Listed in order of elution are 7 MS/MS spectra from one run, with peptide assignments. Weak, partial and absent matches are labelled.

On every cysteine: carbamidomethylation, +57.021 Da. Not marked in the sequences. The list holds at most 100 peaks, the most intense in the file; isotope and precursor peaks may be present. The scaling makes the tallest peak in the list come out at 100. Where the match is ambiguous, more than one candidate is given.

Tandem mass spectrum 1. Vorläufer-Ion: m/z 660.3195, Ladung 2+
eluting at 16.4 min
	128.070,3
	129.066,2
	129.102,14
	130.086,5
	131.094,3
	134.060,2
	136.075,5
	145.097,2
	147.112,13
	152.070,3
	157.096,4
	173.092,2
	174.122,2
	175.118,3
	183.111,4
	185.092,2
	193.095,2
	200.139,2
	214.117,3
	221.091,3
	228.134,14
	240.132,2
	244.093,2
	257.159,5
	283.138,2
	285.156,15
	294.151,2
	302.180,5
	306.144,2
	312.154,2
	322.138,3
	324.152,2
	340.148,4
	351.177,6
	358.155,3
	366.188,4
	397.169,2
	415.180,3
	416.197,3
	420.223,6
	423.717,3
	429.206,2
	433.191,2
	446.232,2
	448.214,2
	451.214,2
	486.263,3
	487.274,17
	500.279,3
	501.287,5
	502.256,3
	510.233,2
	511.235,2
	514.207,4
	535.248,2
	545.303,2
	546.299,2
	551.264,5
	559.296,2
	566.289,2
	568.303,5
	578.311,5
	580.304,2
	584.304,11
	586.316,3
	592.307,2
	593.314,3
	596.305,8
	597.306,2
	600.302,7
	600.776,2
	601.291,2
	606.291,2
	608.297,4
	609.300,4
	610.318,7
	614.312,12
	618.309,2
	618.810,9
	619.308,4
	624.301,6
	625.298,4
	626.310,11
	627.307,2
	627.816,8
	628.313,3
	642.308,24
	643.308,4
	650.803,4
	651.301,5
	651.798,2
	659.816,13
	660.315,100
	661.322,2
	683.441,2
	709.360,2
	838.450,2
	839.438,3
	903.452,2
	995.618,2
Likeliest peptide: none found

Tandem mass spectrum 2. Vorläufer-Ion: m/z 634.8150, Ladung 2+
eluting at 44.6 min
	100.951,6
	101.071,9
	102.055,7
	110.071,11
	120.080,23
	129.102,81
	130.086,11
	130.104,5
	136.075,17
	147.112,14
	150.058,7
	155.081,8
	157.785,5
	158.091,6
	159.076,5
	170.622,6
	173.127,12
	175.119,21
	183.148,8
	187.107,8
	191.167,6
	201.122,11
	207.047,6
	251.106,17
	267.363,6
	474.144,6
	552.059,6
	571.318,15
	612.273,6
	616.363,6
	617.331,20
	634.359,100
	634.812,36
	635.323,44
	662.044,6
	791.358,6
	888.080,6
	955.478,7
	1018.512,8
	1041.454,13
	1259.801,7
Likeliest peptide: no peptide assigned

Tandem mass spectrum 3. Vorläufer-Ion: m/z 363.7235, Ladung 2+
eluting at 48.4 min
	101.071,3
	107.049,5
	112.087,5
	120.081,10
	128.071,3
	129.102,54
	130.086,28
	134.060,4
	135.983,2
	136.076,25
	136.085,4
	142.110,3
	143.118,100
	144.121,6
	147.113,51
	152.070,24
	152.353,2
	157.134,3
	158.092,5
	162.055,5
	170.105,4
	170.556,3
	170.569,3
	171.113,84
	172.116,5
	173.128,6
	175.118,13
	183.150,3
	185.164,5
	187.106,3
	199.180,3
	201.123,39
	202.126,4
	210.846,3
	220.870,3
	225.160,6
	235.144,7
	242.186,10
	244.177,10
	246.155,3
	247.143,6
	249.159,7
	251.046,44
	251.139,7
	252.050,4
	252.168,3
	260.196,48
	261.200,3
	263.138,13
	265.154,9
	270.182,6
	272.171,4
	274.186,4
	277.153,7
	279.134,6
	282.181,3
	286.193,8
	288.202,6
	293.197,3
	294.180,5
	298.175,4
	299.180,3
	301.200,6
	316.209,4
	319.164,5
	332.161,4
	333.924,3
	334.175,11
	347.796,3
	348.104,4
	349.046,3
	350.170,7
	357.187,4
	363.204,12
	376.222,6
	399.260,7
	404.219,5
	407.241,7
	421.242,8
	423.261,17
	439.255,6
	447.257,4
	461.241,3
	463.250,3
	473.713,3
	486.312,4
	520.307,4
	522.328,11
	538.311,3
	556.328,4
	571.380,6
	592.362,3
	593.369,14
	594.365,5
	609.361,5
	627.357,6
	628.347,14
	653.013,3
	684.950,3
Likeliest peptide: none found

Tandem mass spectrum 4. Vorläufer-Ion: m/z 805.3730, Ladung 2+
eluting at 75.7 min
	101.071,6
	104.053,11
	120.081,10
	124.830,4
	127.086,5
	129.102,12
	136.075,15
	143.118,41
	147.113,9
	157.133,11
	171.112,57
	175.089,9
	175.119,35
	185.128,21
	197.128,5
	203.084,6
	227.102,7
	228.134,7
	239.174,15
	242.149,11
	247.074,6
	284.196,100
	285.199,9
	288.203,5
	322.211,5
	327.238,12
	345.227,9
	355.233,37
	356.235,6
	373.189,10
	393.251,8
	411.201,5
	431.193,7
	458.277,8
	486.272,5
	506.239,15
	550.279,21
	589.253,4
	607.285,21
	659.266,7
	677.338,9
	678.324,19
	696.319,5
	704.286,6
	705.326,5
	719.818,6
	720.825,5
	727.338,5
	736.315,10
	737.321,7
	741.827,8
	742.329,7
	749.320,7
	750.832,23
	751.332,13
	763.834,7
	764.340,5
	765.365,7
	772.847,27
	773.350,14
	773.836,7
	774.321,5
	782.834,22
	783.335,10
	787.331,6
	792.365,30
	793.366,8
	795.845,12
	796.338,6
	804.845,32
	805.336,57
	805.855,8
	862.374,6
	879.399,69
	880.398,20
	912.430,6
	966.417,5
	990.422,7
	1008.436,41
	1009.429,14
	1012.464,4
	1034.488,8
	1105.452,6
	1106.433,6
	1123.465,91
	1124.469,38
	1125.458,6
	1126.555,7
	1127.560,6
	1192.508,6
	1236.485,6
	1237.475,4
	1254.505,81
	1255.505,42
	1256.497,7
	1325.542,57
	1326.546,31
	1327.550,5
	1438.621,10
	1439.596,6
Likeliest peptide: unidentified

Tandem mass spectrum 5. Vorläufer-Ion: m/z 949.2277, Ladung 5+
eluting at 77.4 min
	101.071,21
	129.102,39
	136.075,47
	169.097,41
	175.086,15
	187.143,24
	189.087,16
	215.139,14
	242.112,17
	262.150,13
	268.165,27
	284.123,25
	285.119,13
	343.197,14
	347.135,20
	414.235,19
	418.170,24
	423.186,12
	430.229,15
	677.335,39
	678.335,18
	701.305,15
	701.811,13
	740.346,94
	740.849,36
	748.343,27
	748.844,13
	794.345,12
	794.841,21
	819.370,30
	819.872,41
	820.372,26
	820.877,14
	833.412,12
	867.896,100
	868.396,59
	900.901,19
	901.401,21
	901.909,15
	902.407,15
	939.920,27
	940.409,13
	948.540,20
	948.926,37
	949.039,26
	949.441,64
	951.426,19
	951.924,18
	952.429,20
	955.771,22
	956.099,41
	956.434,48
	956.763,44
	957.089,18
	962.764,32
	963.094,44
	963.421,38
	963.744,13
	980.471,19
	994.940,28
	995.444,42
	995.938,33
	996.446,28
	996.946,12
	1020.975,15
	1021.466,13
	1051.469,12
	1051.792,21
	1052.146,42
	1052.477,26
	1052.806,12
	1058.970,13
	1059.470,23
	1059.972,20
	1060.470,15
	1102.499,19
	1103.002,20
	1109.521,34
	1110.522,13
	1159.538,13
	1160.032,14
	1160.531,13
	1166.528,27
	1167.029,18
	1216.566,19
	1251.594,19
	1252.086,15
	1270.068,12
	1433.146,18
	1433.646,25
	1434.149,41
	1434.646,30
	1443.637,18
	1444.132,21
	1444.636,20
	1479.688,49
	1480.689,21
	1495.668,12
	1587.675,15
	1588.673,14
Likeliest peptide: unknown

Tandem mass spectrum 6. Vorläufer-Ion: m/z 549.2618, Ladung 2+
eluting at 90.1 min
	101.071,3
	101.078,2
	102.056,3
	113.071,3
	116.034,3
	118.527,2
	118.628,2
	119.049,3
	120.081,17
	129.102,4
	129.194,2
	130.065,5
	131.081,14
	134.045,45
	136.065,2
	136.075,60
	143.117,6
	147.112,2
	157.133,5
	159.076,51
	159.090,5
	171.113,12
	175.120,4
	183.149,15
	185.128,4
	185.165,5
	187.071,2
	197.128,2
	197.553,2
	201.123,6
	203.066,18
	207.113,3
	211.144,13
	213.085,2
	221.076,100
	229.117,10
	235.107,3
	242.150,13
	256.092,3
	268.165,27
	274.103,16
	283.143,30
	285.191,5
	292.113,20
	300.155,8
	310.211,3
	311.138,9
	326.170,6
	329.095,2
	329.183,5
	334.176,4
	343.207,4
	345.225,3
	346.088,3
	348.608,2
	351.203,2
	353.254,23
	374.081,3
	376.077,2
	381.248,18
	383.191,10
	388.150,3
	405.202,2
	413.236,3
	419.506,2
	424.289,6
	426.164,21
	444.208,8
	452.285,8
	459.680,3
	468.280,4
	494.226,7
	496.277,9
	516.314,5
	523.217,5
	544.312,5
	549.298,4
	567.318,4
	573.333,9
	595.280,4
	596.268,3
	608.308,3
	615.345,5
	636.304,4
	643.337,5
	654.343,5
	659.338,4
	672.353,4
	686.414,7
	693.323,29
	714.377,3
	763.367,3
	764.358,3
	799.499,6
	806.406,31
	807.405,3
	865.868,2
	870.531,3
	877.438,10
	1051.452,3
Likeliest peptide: no reliable match

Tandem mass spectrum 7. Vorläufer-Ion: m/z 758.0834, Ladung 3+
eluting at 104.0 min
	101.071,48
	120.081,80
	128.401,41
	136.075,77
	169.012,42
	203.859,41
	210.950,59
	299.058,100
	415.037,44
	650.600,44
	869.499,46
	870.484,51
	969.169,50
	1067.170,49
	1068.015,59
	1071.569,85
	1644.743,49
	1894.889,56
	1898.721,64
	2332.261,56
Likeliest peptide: no confident match

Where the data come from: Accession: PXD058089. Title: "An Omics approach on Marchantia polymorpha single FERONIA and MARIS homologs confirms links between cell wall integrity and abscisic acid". Species sampled: Marchantia polymorpha. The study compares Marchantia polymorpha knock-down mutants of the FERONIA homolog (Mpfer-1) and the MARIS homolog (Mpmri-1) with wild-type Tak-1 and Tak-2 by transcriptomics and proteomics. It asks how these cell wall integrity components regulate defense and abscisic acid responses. The sample: run type: fraction series; material: thallus with rhizoids; pooled conditions: Tak-1, Tak-2, Mpfer-1, Mpmri-1; extract: strong cation exchange fractionation; fraction: SCX fraction 7. Peptides were generated by digestion with trypsin. Run on Q Exactive Plus, fragmented with HCD.